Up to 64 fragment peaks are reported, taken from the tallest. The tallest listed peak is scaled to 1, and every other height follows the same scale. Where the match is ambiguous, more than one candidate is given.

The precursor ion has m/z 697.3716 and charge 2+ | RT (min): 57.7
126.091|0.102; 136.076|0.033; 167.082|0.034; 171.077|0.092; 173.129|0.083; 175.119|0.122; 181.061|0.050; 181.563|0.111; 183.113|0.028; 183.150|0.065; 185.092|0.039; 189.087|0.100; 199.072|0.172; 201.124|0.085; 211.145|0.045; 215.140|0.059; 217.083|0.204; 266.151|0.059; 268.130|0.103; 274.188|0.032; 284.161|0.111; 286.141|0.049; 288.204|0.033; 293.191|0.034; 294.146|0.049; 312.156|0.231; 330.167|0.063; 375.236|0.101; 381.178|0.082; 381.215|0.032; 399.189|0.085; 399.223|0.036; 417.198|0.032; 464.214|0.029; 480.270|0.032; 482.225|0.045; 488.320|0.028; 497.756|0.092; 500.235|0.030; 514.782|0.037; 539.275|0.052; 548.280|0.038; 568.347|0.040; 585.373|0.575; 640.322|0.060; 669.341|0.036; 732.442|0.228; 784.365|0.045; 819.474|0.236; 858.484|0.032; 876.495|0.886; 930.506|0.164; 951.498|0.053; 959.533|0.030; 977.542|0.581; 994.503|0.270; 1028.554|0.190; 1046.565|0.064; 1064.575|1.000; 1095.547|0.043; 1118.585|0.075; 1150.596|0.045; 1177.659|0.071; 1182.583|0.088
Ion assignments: 173.13 internal-SI-28, 175.12 y1, 183.11 internal-SI-18, 183.15 internal-PI-28, 189.09 a2, 199.07 b2-18, 201.12 internal-SI, 211.15 internal-PI, 215.14 internal-IT, 217.08 b2, 274.19 y2, 312.16 b3-18, 330.17 b3, 375.24 y3, 399.19 b4-18, 417.20 b4, 480.27 y9-18^2, 488.32 y4, 500.24 b5-18, 568.35 y5-17, 585.37 y5, 732.44 y6, 819.47 y7, 858.48 y8-18, 876.50 y8, 959.53 y9-18, 977.54 y9, 1046.57 y10-18, 1064.58 y10, 1177.66 y11
Best match: ESISTGSFPITVR
Estimated probability: 99%
Modified residues: none; Chemical formula: C61H100N16O21; Calculated mass: 1392.7249 Da; Error: +2.7 ppm; Backbone bonds with an ion: 11 of 12; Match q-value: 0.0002; Protein: DNA replication licensing factor MCM2 (MCM2, P29469); Protein's organism: Saccharomyces cerevisiae; Neutral mass: 1392.729 Da; Order not shown by the fragments: E1-S2

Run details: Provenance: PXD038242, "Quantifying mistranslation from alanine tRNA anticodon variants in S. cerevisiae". The sample was obtained from Saccharomyces cerevisiae. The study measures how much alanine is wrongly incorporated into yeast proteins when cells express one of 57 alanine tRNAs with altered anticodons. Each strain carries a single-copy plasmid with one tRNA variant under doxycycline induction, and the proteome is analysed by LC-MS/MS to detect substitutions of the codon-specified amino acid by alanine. The sample: material: cells; medium: medium lacking leucine and uracil. Protease: trypsin. The fragmentation method was HCD, and the measurements were made on Orbitrap Eclipse.